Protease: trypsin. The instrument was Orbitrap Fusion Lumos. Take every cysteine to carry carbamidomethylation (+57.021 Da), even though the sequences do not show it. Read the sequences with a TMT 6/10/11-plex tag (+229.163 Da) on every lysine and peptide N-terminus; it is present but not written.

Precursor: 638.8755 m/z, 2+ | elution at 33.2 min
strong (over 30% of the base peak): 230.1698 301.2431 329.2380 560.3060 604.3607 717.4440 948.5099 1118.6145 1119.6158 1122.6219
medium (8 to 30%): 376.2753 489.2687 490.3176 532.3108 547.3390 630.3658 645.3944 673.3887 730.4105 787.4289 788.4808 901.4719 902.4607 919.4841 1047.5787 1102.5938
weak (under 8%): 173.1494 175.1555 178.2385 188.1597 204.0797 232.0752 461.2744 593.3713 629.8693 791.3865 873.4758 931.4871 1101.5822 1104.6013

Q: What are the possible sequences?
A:
  VCALGGNK	firm, 99%

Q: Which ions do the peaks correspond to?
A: internal CA-CO at 204.0797, intact tag at 230.1698, internal CA at 232.0752, a1 at 301.2431, b1 at 329.2380, y1 at 376.2753, a2 at 461.2744, b2 at 489.2687, y2 at 490.3176, a3 at 532.3108, y3 at 547.3390, b3 at 560.3060, y4 at 604.3607, precursor-H2O^2 at 629.8693, precursor-NH3^2 at 630.3658, a4 at 645.3944, b4 at 673.3887, y5 at 717.4440, b5 at 730.4105, b6 at 787.4289, y6 at 788.4808, a7 at 873.4758, b7 at 901.4719, y7-NH3 at 931.4871, y7 at 948.5099

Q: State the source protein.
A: WD repeat domain 1 (WDR1, A0ABI7ZXA9), residues 224 to 231.